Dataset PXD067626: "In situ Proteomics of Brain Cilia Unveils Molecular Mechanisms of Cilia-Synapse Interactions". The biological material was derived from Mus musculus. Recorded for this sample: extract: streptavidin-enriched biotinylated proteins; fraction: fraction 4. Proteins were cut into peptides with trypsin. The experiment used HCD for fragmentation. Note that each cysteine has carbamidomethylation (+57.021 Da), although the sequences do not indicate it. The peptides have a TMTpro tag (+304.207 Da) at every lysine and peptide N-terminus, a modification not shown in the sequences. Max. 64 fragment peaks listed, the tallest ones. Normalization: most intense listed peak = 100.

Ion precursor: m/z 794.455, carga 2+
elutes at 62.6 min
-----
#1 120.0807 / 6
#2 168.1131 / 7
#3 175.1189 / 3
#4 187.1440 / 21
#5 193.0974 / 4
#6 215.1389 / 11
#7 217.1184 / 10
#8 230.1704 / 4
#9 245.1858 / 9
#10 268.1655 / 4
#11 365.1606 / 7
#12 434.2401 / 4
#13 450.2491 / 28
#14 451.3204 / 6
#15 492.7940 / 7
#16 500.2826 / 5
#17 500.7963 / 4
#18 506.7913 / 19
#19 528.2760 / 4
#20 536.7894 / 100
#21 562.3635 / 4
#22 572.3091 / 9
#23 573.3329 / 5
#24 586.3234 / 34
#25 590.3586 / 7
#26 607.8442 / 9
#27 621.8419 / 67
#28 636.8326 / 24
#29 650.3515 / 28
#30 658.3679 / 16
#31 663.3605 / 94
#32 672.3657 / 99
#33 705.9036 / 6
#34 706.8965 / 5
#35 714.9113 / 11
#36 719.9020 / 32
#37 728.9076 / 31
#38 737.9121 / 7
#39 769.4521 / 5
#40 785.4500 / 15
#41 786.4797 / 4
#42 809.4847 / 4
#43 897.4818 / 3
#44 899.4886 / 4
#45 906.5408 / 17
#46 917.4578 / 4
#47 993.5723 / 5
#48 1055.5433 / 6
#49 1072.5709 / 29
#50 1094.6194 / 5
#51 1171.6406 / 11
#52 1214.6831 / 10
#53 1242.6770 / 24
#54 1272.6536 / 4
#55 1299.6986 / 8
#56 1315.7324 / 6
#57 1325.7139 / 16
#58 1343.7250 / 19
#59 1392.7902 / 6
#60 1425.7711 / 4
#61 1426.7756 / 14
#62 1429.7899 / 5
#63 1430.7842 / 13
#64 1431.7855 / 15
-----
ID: REPVGNDVATIL 99%
PTMs: only the fixed ones
Chemical formula: C63[13C]7H119N17[15N]2O22
Explained intensity: 66%
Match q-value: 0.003
Protein: Actin-binding protein WASF3 (Wasf3, Q8VHI6)
Residues: 466-477
Taxon: Mus musculus
Termini: one end was not made by the enzyme
Peak identities:
* 245.1858 = y2
* 590.3586 = b2
* 786.4797 = b4
* 1072.5709 = b7
* 536.7894 = b7²⁺
* 1171.6406 = b8
* 586.3234 = b8²⁺
* 1242.6770 = b9
* 621.8419 = b9²⁺
* 1343.7250 = b10
* 672.3657 = b10²⁺
* 728.9076 = b11²⁺
* 573.3329 = b2-NH3
* 769.4521 = b4-NH3
* 1055.5433 = b7-NH3
* 528.2760 = b7-NH3²⁺
* 1325.7139 = b10-H2O
* 663.3605 = b10-H2O²⁺
* 719.9020 = b11-H2O²⁺
* 562.3635 = a2
* 1214.6831 = a9
* 1315.7324 = a10
* 785.4500 = precursor-H2O²⁺
* 187.1440 = int(TI-CO)
* 215.1389 = int(TI)